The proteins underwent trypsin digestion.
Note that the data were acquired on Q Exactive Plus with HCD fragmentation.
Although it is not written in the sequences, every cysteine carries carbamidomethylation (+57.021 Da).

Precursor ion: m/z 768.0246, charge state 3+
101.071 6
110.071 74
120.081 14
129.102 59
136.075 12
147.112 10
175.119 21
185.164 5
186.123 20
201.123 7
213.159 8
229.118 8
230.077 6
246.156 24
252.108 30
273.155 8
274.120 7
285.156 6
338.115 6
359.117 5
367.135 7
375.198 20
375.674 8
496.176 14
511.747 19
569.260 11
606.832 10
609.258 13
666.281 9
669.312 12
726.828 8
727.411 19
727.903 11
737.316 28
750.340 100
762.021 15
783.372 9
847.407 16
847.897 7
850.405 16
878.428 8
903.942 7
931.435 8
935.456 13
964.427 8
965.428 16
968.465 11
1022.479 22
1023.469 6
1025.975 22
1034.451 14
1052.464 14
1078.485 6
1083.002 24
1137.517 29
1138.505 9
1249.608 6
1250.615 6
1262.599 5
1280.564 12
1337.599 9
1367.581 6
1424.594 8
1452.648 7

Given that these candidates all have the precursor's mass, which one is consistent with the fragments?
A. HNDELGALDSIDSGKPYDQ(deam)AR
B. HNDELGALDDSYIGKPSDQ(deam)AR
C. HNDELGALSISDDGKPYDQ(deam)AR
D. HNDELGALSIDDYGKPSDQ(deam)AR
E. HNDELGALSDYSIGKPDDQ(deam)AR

Option: A; peptide: HNDELGALDSIDSGKPYDQ(deam)AR. How many b and y ions match? 33 for A, 21 for B, 24 for C, 24 for D and 21 for E.

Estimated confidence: very high
Marked peaks:
- 110.071: imm H
- 136.075: imm Y
- 175.119: y1
- 186.123: int GK
- 201.123: int SI
- 229.118: int LD
- 230.077: int ND
- 246.156: y2
- 252.108: b2
- 273.155: int SGK
- 359.117: int NDE
- 367.135: b3
- 375.198: y3
- 375.674: y6++
- 496.176: b4
- 511.747: y9++
- 569.260: y10++
- 609.258: b5
- 666.281: b6
- 669.312: y12++
- 726.828: y13++
- 737.316: b7
- 750.340: y6
- 762.021: precursor-H2O+++
- 783.372: y14++
- 847.407: y16++
- 850.405: b8
- 878.428: y7
- 903.942: y17++
- 935.456: y8
- 964.427: b18++
- 965.428: b9
- 968.465: y18++
- 1022.479: y9
- 1025.975: y19++
- 1034.451: b10-H2O
- 1052.464: b10
- 1083.002: y20++
- 1137.517: y10
- 1250.615: y11
- 1280.564: b12
- 1367.581: b13
- 1452.648: y13